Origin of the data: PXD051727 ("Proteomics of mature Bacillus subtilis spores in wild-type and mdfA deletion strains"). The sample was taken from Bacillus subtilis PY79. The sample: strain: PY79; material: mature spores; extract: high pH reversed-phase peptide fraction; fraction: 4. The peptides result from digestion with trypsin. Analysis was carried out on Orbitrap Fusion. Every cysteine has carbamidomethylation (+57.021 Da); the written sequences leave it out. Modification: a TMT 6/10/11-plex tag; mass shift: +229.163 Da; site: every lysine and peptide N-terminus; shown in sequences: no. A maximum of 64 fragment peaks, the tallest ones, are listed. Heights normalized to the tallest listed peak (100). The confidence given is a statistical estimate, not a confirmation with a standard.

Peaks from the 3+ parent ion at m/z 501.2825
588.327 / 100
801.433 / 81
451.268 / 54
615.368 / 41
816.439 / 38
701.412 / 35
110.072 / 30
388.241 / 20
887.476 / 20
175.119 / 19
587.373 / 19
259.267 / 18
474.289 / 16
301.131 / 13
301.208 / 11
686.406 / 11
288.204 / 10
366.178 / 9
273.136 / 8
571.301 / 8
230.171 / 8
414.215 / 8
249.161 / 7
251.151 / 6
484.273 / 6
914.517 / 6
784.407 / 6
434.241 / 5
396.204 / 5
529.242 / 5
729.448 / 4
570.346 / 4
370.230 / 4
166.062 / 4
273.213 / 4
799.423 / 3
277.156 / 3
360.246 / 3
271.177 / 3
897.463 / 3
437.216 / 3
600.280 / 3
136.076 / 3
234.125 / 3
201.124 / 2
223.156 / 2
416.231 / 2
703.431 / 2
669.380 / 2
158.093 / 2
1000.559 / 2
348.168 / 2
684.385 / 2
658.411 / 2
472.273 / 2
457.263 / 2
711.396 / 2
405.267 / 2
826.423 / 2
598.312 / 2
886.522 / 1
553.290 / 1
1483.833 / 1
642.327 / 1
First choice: ASNLADIHYIR (confidence 0.99)
Mods: only the fixed ones
Elemental formula: C64[13C]4H109N18[15N]O19
Monoisotopic mass: 1500.8252 Da
Intensity explained: 90%
Backbone bonds with an ion: 10 of 10
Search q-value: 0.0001
Protein match: UTP--glucose-1-phosphate uridylyltransferase (gtaB, Q05852)
Position in protein: 93-103
Organism: Bacillus subtilis
Precursor neutral mass: 1500.826 Da
Stretches of unproven order: none
Annotation: 175.119 is y1, 288.204 is y2, 451.268 is y3, 588.327 is y4, 701.412 is y5, 816.439 is y6, 887.476 is y7, 1000.559 is y8, 301.208 is b1, 388.241 is b2, 615.368 is b4, 686.406 is b5, 801.433 is b6, 914.517 is b7, 158.093 is y1-17, 271.177 is y2-17, 434.241 is y3-17, 571.301 is y4-17, 684.385 is y5-17, 370.230 is b2-18, 484.273 is b3-18, 669.380 is b5-17, 784.407 is b6-17, 273.213 is a1, 360.246 is a2, 474.289 is a3, 587.373 is a4, 658.411 is a5, 886.522 is a7, 223.156 is IH-28 internal, 249.161 is YI-28 internal, 251.151 is IH internal, 273.136 is HY-28 internal, 277.156 is YI internal, 301.131 is HY internal, 366.178 is DIH internal, 414.215 is IHY internal, 437.216 is ADIH internal, 529.242 is DIHY internal, 110.072 is imm. H, 136.076 is imm. Y, 230.171 is whole tag